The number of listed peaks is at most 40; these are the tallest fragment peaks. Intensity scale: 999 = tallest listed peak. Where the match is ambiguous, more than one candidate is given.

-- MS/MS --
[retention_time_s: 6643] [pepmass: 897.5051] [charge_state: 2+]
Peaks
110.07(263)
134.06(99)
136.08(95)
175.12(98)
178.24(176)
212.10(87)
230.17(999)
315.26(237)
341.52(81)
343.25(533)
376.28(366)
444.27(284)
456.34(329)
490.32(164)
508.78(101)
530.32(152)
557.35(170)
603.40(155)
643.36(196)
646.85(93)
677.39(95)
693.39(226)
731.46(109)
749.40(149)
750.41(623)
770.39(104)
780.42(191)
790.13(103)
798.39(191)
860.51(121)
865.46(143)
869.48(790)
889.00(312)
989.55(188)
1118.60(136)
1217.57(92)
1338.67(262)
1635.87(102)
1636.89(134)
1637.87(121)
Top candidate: (+229.16)-LIFQEEESVNK(+229.16), 0.99
Monoisotopic mass: 1792.9977 Da; Precursor mass error: -1.1 ppm; Matched intensity: 44%; Backbone bonds with an ion: 9 of 10; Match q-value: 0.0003; Neutral mass: 1792.996 Da; Order taken from the database: S8-V9
Explained peaks:
230.17: cleaved tag
343.25: b1
376.28: y1
456.34: b2
889.00: p-NH3 2+
1338.67: y9
315.26: a1
989.55: b6
490.32: y2
603.40: b3
1118.60: b7
860.51: b5
731.46: b4

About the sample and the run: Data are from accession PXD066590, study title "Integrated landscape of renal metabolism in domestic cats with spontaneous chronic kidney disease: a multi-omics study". Sample: Felis catus. Cleaved with trypsin. The experiment used Orbitrap Fusion Lumos as its mass spectrometer.